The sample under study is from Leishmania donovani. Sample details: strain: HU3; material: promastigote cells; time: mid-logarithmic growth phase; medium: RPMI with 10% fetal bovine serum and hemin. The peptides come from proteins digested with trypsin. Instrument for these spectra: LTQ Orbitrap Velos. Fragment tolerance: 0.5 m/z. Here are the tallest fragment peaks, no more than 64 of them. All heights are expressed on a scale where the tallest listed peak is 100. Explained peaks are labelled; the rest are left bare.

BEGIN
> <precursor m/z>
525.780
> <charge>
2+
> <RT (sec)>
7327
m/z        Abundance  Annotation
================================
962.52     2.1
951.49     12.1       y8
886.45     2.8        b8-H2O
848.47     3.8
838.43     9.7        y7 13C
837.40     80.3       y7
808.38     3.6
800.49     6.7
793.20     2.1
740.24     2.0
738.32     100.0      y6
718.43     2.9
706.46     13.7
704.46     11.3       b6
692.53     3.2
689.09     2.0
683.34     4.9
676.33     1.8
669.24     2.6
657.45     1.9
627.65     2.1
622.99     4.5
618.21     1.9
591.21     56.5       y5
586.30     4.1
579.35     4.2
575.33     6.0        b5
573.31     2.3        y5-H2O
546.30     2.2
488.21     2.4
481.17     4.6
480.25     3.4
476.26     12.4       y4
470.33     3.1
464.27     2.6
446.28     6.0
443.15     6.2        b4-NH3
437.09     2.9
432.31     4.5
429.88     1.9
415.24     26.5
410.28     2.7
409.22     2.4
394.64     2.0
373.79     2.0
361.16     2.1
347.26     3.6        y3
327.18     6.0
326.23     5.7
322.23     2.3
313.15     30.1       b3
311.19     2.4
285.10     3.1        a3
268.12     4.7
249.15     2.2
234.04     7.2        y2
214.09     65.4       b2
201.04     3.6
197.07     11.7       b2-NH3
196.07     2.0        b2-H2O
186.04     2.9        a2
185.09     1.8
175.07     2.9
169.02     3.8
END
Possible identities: {"VNVFDELSK": "99%"}
Chemical formula: C47H75N11O16
Calculated mass: 1049.5393 Da
Matched intensity: 71%
Bond coverage: 7 of 8
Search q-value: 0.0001